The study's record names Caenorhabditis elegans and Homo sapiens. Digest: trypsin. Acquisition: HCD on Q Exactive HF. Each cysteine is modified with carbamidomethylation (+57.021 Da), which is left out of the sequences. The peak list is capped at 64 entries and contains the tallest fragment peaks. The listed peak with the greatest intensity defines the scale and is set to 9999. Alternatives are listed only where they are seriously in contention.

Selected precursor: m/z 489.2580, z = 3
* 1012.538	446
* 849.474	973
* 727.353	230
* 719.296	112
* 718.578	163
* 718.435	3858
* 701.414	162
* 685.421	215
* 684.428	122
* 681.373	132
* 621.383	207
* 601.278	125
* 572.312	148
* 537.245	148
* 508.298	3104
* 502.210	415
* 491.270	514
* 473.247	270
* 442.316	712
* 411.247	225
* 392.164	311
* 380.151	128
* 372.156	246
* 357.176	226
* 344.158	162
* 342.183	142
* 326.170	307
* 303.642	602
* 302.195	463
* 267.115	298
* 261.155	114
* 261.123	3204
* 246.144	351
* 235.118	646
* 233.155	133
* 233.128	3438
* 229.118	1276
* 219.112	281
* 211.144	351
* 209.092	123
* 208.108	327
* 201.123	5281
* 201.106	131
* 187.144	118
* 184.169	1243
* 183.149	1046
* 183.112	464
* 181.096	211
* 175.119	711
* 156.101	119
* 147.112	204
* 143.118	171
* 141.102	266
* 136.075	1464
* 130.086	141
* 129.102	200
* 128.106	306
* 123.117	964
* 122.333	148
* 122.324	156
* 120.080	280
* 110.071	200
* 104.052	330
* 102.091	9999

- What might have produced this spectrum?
  DLQPYMPIPHVR [99%]

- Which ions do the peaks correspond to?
  175.119  y1 +R
411.247  y3 +HV
508.298  y4 +P
621.383  y5 +I
718.435  y6 +P
849.474  y7 +M
1012.538  y8 +Y
229.118  b2 +DL
357.176  b3 +Q
491.270  y4-17
701.414  y6-17
201.123  a2
342.183  int. MPI
392.164  int. PYM
104.052  imm M
110.071  imm H
136.075  imm Y

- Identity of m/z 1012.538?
  The identity of the m/z 1012.538 peak is y8: the last 8 residues (YMPIPHVR), charge 1+.